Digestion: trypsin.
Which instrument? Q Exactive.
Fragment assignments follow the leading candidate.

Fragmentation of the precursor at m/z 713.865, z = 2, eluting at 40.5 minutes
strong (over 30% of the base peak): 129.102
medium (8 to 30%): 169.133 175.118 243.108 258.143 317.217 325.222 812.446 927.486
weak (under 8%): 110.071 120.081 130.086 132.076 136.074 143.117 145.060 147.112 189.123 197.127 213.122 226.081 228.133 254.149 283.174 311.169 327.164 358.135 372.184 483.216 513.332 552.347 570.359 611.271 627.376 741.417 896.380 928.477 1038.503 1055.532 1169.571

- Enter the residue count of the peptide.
  Residue count: 15.

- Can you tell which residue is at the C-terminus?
  Glycine [G].

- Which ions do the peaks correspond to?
  189.123 (y2 +LG), 317.217 (y3 +K), 513.332 (y5 +PV), 570.359 (y6 +G), 627.376 (y7 +G), 741.417 (y8 +N), 812.446 (y9 +A), 927.486 (y10 +D), 1055.532 (y11 +Q), 1169.571 (y12 +N), 145.060 (b2 +SG), 258.143 (b3 +L), 372.184 (b4 +N), 1038.503 (y11-NH3), 483.216 (b5-NH3), 896.380 (b10-H2O), 243.108 (int. ANG), 254.149 (int. GPV), 311.169 (int. GGPV), 325.222 (int. PVK)

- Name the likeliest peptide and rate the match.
  SGLNQDANGGPVKLG (confident, 99%)